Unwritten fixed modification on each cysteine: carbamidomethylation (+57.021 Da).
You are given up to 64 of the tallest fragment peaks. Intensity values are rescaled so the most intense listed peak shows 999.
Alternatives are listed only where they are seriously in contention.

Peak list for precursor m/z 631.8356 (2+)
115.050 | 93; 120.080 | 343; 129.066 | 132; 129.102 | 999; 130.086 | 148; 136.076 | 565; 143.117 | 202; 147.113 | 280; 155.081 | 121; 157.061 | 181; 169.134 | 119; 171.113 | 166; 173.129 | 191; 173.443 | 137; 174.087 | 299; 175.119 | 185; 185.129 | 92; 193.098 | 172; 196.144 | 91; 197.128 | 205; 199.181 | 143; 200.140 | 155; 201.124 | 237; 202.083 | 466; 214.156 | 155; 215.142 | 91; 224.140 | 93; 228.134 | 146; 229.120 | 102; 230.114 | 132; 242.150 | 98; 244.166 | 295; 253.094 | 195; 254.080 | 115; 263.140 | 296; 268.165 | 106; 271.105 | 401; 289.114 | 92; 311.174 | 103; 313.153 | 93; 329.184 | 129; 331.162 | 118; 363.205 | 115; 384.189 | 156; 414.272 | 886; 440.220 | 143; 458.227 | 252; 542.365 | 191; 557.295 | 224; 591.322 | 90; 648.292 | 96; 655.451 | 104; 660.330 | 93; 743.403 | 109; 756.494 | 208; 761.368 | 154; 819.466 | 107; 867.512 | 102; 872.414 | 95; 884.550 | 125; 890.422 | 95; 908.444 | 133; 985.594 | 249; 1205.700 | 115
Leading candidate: QLLFTTEDAPK
Certainty: 99%
Alternatives: none
Precursor mass error: +1.0 ppm | Intensity explained: 23% | Cleavages seen: 6 of 10 | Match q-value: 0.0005 | Protein: Sideroflexin-4 (Sfxn4, Q925N1) | Location: 43-53 | Protein's organism: Mus musculus
Peak labels: y1 147.113; y2 244.166; y6 660.330; y7 761.368; y8 908.444; b2 242.150; y1-H2O 129.102; y1-NH3 130.086; y8-H2O 890.422; b2-H2O 224.140; a2 214.156; imm. F 120.080

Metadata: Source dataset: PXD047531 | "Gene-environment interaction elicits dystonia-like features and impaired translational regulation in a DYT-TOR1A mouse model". The origin of the sample is Mus musculus. The sample: material: cerebral cortex; treatment: naive (no nerve injury); fraction: 5. Digestion: trypsin. Recorded with HCD fragmentation (instrument: Orbitrap Fusion).